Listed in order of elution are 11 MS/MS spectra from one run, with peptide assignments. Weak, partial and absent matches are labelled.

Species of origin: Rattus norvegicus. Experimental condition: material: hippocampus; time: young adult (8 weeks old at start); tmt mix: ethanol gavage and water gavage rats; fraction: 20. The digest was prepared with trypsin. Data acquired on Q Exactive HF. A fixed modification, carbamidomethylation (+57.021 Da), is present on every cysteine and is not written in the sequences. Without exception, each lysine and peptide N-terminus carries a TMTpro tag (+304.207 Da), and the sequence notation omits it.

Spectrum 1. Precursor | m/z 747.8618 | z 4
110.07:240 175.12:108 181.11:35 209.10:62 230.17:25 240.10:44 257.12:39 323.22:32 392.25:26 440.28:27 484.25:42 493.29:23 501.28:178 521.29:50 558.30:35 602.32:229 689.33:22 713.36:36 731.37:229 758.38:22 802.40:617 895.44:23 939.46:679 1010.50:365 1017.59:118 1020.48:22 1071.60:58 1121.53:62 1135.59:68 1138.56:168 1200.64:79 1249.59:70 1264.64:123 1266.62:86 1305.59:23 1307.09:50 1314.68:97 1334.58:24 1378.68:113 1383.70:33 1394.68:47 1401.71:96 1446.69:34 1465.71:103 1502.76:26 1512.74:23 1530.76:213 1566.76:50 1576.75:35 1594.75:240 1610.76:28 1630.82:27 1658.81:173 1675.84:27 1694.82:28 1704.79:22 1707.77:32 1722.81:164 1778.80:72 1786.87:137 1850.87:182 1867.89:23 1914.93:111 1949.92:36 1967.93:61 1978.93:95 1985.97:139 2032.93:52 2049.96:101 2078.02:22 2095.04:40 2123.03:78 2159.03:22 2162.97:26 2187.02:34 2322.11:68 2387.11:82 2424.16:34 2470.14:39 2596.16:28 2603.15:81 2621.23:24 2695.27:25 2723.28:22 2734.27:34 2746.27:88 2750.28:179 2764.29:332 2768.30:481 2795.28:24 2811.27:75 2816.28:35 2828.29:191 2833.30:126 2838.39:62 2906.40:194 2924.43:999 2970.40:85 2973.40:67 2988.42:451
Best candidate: ADQNPDEQQSYSEIRSENFGTLR
Confidence in the match: 0.55
Also possible: YGDGGSTFQSTTGHCVHMRGLPYR, probability 0.10
The evidence is split between these peptides.
Peaks accounted for for the leading candidate:
- 175.12: y1
- 1658.81: y14
- 1786.87: y15
- 1914.93: y16
- 1307.09: y22^2
- 2596.16: y22-17
- 2988.42: prec

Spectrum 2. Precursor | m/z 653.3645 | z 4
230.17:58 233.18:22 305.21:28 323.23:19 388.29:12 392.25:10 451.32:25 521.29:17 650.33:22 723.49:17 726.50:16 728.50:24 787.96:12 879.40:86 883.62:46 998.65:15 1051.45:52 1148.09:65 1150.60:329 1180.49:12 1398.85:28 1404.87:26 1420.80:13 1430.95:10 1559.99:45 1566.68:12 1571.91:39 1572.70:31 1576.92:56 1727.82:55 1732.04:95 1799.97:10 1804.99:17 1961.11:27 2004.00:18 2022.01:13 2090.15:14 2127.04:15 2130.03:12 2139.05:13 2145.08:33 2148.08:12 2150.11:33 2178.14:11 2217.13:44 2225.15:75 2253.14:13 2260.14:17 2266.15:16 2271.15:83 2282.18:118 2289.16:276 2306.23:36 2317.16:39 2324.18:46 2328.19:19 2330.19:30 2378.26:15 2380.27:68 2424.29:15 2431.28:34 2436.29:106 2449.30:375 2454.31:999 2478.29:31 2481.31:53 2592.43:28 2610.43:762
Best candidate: SEEGGDGDEKDKK
Confidence in the match: 0.90
Explained intensity: 27%; Protein's organism: Rattus norvegicus
Peaks accounted for:
- 451.32: y1
- 883.62: y2
- 998.65: y3
- 1430.95: y4
- 1559.99: y5
- 1732.04: y7
- 1961.11: y10
- 2090.15: y11
- 392.25: b1
- 521.29: b2
- 650.33: b3
- 879.40: b6
- 1051.45: b8
- 1180.49: b9
- 1727.82: b11
- 2610.43: prec
- 305.21: intact tag

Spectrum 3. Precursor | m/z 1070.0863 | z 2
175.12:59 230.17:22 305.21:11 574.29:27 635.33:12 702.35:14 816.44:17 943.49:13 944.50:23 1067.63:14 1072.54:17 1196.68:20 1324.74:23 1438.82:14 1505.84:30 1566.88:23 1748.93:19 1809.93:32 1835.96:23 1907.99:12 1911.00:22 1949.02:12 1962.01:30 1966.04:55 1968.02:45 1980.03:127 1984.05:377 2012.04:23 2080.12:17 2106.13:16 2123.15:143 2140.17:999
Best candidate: SNEKEQLQGLNDR
Confidence in the match: 0.90
Explained intensity: 9%; Protein's organism: Rattus norvegicus
Peaks accounted for:
- 175.12: y1
- 574.29: y5
- 702.35: y6
- 943.49: y8
- 1072.54: y9
- 635.33: b3
- 1067.63: b4
- 1196.68: b5
- 1324.74: b6
- 305.21: intact tag

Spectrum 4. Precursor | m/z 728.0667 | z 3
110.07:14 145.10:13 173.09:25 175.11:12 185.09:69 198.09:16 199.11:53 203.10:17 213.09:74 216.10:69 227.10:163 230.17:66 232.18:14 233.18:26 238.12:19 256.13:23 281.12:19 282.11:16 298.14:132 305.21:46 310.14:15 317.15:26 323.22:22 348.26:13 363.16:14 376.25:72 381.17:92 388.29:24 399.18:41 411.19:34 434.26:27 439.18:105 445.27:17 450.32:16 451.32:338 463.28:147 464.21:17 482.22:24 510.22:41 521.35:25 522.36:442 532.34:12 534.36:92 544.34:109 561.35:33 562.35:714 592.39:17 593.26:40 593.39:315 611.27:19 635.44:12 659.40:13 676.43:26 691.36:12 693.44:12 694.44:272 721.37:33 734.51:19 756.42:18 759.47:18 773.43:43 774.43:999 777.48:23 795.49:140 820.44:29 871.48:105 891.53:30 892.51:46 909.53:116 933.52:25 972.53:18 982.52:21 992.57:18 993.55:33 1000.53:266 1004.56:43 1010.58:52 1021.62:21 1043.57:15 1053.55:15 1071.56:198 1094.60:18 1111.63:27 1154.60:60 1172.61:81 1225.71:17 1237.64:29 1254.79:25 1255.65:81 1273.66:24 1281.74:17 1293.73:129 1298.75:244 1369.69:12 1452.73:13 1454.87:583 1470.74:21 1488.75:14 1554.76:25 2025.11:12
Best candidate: ASVPDPEATTNTTAAK
Confidence in the match: 0.99
Explained intensity: 75%; Protein's organism: Rattus norvegicus
Peaks accounted for:
- 451.32: y1
- 522.36: y2
- 593.39: y3
- 694.44: y4
- 795.49: y5
- 909.53: y6
- 1010.58: y7
- 1111.63: y8
- 376.25: b1
- 463.28: b2
- 562.35: b3
- 659.40: b4
- 774.43: b5
- 871.48: b6
- 1000.53: b7
- 1071.56: b8
- 1172.61: b9
- 1273.66: b10
- 1488.75: b12
- 676.43: y4-18
- 777.48: y5-18
- 892.51: y6-17
- 992.57: y7-18
- 993.55: y7-17
- 1094.60: y8-17
- 445.27: b2-18
- 544.34: b3-18
- 756.42: b5-18
- 982.52: b7-18
- 1053.55: b8-18
- 1154.60: b9-18
- 1255.65: b10-18
- 1369.69: b11-18
- 1470.74: b12-18
- 348.26: a1
- 534.36: a3
- 972.53: a7
- 1043.57: a8
- 145.10: int. AT-28
- 173.09: int. AT
- 175.11: int. TT-28
- 185.09: int. PD-28
- 198.09: int. TN-18
- 199.11: int. PE-28
- 203.10: int. TT
- 213.09: int. PD
- 216.10: int. TN
- 227.10: int. PE
- 298.14: int. PEA
- 310.14: int. PDP
- 317.15: int. TTN
- 399.18: int. SVPD
- 439.18: int. PDPE
- 510.22: int. PDPEA
- 611.27: int. PDPEAT
- 305.21: intact tag

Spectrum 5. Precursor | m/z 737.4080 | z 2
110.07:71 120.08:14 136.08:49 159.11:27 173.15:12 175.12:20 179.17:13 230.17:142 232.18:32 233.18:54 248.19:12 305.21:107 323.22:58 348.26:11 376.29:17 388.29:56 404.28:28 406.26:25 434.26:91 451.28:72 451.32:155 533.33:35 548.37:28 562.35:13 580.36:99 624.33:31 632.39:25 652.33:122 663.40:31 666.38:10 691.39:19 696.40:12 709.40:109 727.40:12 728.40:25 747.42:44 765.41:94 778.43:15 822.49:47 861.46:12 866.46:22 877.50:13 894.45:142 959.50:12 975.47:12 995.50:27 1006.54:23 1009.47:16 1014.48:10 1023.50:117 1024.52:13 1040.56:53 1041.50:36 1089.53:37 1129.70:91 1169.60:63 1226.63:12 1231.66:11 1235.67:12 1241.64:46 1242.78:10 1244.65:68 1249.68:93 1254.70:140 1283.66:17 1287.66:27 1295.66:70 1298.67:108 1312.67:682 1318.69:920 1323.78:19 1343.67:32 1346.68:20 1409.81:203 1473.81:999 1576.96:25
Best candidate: VEVDM[Oxidation]EK
Confidence in the match: 0.90
Explained intensity: 32%
Peaks accounted for:
- 451.32: y1
- 580.36: y2
- 727.40: y3
- 404.28: b1
- 533.33: b2
- 632.39: b3
- 747.42: b4
- 894.45: b5
- 1023.50: b6
- 562.35: y2-18
- 663.40: y3-64
- 877.50: y5-64
- 1006.54: y6-64
- 959.50: b6-64
- 376.29: a1
- 866.46: a5
- 995.50: a6
- 728.40: prec-18^2
- 1473.81: prec
- 305.21: intact tag

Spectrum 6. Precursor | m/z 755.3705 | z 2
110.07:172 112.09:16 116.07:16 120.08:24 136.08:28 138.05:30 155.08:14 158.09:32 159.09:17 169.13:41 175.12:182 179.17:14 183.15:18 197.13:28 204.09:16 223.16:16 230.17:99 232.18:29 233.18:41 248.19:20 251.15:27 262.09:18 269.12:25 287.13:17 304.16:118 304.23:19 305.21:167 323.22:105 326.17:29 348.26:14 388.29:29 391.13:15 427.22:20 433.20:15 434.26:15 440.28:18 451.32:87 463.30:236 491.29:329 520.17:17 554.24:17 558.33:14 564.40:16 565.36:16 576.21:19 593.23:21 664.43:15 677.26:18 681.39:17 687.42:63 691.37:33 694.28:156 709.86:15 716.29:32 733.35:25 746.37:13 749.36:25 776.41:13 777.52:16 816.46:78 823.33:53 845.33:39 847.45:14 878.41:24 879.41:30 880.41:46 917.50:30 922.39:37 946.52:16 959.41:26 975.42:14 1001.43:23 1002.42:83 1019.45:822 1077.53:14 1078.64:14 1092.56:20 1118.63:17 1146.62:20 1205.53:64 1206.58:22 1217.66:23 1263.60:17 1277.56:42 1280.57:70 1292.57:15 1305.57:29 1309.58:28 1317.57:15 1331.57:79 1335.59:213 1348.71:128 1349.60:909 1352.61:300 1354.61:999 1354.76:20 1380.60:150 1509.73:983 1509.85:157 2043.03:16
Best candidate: WPVETCEER
Confidence in the match: 0.99
Explained intensity: 44%; Protein's organism: Rattus norvegicus
Peaks accounted for:
- 175.12: y1
- 304.16: y2
- 433.20: y3
- 593.23: y4
- 694.28: y5
- 823.33: y6
- 922.39: y7
- 1019.45: y8
- 491.29: b1
- 687.42: b3
- 816.46: b4
- 917.50: b5
- 1077.53: b6
- 1206.58: b7
- 158.09: y1-17
- 287.13: y2-17
- 576.21: y4-17
- 677.26: y5-17
- 1001.43: y8-18
- 1002.42: y8-17
- 463.30: a1
- 746.37: prec-18^2
- 1509.73: prec
- 326.17: int. PVE
- 391.13: int. ETC
- 427.22: int. PVET
- 520.17: int. ETCE
- 716.29: int. PVETCE
- 112.09: immonium R-17
- 159.09: immonium W
- 305.21: intact tag

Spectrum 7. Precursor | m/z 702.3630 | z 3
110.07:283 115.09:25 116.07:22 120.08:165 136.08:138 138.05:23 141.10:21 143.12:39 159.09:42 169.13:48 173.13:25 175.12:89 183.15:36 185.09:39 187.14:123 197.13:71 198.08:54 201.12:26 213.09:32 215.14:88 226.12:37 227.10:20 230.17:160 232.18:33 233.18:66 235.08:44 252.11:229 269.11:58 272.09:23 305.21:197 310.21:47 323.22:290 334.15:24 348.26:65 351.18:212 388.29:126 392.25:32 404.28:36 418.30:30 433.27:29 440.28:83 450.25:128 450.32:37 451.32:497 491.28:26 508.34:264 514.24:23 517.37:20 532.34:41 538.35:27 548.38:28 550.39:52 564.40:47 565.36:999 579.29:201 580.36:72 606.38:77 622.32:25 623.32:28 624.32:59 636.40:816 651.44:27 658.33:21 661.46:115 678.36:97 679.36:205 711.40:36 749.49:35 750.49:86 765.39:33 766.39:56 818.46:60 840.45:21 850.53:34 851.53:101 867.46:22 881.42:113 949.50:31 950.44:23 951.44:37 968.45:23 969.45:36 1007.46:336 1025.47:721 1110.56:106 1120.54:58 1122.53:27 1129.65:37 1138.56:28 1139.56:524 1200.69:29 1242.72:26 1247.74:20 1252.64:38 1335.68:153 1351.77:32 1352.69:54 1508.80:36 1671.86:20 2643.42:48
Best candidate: STLPDMNTTEMEK
Confidence in the match: 0.90
Explained intensity: 15%; Protein's organism: Rattus norvegicus
Peaks accounted for:
- 451.32: y1
- 580.36: y2
- 711.40: y3
- 840.45: y4
- 392.25: b1
- 606.38: b3
- 818.46: b5
- 949.50: b6
- 1139.56: y7-17
- 305.21: intact tag

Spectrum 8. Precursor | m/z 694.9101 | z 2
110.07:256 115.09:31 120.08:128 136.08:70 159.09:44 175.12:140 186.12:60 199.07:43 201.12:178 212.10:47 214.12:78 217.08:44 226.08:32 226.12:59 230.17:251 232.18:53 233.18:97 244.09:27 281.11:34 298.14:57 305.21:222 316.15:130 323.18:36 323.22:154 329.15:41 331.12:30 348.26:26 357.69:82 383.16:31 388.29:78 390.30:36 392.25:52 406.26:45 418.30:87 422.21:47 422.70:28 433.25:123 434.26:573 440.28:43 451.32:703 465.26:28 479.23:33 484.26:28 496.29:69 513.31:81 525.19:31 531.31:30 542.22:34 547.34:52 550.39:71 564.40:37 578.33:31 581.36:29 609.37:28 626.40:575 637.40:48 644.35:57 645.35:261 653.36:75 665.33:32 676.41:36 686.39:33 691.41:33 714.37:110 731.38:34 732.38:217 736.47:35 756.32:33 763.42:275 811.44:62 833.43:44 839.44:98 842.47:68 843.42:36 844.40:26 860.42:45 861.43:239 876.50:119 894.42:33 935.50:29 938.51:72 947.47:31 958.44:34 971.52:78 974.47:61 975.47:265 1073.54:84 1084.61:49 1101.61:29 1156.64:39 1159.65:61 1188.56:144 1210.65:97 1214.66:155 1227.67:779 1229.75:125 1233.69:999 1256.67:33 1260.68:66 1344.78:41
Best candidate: IETDLPQIR
Confidence in the match: 0.60
Peaks accounted for:
- 175.12: y1
- 513.31: y4
- 626.40: y5
- 842.47: y7
- 971.52: y8
- 418.30: b1
- 547.34: b2
- 763.42: b4
- 876.50: b5
- 1101.61: b7
- 496.29: y4-17
- 609.37: y5-17
- 390.30: a1
- 686.39: prec-17^2
- 305.21: intact tag

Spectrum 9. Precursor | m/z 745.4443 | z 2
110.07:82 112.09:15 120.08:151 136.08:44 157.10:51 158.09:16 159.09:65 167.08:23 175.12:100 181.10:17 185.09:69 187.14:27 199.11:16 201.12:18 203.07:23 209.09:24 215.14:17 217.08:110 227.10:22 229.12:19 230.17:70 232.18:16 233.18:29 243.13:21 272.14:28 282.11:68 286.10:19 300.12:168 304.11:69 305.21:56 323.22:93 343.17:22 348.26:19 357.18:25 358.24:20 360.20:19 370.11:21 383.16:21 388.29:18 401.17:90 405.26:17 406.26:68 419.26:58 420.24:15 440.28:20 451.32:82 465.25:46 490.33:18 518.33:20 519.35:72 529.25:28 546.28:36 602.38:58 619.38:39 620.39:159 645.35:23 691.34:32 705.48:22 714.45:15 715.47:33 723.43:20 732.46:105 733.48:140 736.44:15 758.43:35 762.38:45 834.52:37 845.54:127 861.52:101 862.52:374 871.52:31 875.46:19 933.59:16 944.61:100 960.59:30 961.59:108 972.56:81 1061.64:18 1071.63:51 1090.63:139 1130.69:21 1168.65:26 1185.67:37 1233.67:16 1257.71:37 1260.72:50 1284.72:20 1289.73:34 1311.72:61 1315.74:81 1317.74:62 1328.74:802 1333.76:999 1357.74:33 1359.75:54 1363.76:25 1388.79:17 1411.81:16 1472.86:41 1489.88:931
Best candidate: NVTLLVWANR
Confidence in the match: 0.90
Explained intensity: 27%; Protein's organism: Rattus norvegicus
Peaks accounted for:
- 175.12: y1
- 360.20: y3
- 546.28: y4
- 645.35: y5
- 758.43: y6
- 871.52: y7
- 972.56: y8
- 1071.63: y9
- 419.26: b1
- 518.33: b2
- 619.38: b3
- 732.46: b4
- 845.54: b5
- 944.61: b6
- 1130.69: b7
- 158.09: y1-17
- 272.14: y2-17
- 343.17: y3-17
- 529.25: y4-17
- 490.33: a2
- 736.44: prec-18^2
- 1489.88: prec
- 112.09: immonium R-17
- 159.09: immonium W
- 305.21: intact tag

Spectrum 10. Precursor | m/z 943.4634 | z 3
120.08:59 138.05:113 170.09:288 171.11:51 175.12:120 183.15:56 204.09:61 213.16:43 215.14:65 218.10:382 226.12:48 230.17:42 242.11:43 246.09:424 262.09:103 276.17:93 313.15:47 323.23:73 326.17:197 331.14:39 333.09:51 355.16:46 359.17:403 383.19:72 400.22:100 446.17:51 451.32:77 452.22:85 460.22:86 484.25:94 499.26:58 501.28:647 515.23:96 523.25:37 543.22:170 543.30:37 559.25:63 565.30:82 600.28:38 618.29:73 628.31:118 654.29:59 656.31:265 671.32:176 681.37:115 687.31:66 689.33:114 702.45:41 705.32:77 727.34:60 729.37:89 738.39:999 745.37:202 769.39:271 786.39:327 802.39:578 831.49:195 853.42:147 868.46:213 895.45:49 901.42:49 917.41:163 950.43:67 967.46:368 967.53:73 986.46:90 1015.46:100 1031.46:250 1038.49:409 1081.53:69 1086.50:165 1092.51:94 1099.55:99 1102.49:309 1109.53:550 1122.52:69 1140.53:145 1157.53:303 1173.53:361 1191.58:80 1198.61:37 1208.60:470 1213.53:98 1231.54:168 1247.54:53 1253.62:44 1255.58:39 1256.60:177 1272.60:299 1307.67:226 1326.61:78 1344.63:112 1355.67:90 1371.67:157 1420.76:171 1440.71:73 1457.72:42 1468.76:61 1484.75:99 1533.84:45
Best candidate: not identified

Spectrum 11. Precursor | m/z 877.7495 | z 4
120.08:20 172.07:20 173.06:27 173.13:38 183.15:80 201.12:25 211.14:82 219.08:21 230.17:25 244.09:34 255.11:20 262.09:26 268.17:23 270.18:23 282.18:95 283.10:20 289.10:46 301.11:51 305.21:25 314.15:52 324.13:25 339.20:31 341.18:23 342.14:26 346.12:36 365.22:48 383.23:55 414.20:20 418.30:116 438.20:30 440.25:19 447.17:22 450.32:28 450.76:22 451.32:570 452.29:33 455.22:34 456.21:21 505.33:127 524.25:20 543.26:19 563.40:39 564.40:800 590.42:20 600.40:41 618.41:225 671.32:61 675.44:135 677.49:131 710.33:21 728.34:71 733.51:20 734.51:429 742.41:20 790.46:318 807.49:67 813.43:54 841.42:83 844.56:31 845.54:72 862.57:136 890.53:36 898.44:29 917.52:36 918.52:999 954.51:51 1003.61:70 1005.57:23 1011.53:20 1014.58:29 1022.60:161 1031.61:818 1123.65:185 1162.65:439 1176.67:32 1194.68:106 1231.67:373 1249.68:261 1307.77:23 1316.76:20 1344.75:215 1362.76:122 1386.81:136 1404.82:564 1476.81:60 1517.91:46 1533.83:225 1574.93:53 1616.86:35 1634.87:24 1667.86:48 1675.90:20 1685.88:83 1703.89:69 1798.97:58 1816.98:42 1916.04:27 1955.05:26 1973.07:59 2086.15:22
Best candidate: LSIGDQIMSINGTSLVGLPLATCQGIIK
Confidence in the match: 0.99
Explained intensity: 88%; Protein's organism: Rattus norvegicus
Peaks accounted for:
- 451.32: y1
- 564.40: y2
- 677.49: y3
- 734.51: y4
- 862.57: y5
- 1022.60: y6
- 1123.65: y7
- 1194.68: y8
- 1307.77: y9
- 1404.82: y10
- 1517.91: y11
- 1574.93: y12
- 418.30: b1
- 505.33: b2
- 618.41: b3
- 675.44: b4
- 790.46: b5
- 918.52: b6
- 1031.61: b7
- 1162.65: b8
- 1249.68: b9
- 1362.76: b10
- 1476.81: b11
- 1533.83: b12
- 1634.87: b13
- 845.54: y5-17
- 1005.57: y6-17
- 1176.67: y8-18
- 1386.81: y10-18
- 600.40: b3-18
- 1014.58: b7-17
- 1231.67: b9-18
- 1344.75: b10-18
- 1616.86: b13-18
- 1703.89: b14-18
- 1816.98: b15-18
- 1916.04: b16-18
- 1973.07: b17-18
- 2086.15: b18-18
- 590.42: a3
- 890.53: a6
- 1003.61: a7
- 172.07: int. NG
- 173.06: int. GD
- 173.13: int. SI-28
- 183.15: int. LP-28
- 201.12: int. SI
- 211.14: int. LP
- 219.08: int. MS
- 244.09: int. DQ
- 262.09: int. TC
- 268.17: int. GLP
- 270.18: int. LVG
- 282.18: int. PLA
- 289.10: int. CQ
- 301.11: int. GDQ
- 346.12: int. CQG
- 383.23: int. PLAT
- 414.20: int. IGDQ
- 447.17: int. TCQG
- 543.26: int. PLATC
- 671.32: int. PLATCQ
- 305.21: intact tag